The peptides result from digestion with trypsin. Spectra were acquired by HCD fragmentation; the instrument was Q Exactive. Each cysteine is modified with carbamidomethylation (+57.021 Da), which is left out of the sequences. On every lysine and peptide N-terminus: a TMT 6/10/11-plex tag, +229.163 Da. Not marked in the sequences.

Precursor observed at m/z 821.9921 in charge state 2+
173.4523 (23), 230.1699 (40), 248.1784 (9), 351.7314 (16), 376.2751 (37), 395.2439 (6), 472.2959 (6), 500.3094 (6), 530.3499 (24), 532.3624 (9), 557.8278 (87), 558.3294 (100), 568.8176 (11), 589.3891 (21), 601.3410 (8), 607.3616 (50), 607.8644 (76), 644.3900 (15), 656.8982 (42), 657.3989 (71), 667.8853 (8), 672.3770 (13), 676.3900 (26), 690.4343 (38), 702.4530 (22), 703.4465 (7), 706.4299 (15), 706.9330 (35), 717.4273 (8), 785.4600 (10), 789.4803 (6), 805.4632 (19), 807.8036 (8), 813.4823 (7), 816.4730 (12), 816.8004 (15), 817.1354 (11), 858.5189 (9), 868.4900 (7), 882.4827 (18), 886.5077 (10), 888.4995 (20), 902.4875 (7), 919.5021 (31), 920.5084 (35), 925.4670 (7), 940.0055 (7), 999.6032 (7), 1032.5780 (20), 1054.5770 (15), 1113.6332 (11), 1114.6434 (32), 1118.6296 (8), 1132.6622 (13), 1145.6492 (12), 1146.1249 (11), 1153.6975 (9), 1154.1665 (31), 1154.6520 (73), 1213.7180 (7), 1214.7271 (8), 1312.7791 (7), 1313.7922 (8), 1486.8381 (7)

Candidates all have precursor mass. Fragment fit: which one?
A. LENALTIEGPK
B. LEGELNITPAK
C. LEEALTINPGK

Choice C, LEEALTINPGK.

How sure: very strong
Fragment annotation: 230.1699 intact tag, 376.2751 y1, 472.2959 b2, 530.3499 y3, 601.3410 b3, 644.3900 y4, 672.3770 b4, 785.4600 b5, 813.4823 p-NH3++, 858.5189 y6, 868.4900 b6-H2O, 886.5077 b6, 1113.6332 b8, 1154.6520 y9-NH3